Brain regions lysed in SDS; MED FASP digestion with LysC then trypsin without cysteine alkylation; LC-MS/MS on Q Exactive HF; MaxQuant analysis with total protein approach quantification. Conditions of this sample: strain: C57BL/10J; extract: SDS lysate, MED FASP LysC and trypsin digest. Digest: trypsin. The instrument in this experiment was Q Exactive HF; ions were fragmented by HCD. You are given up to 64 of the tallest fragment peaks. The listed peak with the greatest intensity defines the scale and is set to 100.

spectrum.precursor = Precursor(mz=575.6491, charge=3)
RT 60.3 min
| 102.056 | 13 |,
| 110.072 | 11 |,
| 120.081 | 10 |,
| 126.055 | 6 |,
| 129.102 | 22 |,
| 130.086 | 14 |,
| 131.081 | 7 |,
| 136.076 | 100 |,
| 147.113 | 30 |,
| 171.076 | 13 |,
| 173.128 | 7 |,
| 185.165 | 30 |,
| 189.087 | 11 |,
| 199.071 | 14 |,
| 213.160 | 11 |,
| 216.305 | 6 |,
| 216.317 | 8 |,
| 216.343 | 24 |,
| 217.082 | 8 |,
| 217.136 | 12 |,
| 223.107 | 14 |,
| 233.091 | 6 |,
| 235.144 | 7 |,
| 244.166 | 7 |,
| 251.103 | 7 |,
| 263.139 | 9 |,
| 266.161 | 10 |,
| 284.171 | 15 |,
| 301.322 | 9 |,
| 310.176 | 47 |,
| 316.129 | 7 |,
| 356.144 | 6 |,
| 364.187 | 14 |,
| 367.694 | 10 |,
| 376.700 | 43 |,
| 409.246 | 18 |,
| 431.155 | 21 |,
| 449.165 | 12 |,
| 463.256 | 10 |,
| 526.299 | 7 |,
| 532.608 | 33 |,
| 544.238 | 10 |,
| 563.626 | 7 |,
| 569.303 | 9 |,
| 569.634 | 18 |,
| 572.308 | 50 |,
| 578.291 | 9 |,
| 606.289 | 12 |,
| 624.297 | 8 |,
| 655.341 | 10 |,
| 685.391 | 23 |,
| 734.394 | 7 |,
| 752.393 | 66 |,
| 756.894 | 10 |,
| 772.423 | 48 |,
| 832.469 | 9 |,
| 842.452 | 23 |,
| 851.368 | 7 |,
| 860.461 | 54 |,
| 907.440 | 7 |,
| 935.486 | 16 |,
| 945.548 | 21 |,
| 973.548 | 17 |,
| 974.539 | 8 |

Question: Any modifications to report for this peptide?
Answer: Modifications to report: none.

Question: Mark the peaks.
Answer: 147.113 is y1+ +K; 284.171 is y2+ +H; 526.299 is y4+ +EL; 655.341 is y5+ +E; 752.393 is y6+ +P; 376.700 is y6++; 756.894 is y13++; 213.160 is b2+ +LV; 860.461 is b8+; 973.548 is b9+ +I; 129.102 is y1-H2O+; 130.086 is y1-NH3+; 266.161 is y2-H2O+; 367.694 is y6-H2O++; 935.486 is y8-NH3+; 842.452 is b8-H2O+; 185.165 is a2+; 832.469 is a8+; 945.548 is a9+; 356.144 is int(PEE); 606.289 is int(PEELH); 102.056 is imm(E); 110.072 is imm(H); 120.081 is imm(F)

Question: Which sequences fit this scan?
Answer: LVFREAGSIPEELHK
Est. probability: 99%
Other candidates: none found

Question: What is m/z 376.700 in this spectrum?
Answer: The ion observed at m/z 376.700 is y6++. It represents the last 6 residues (PEELHK), charge 2+.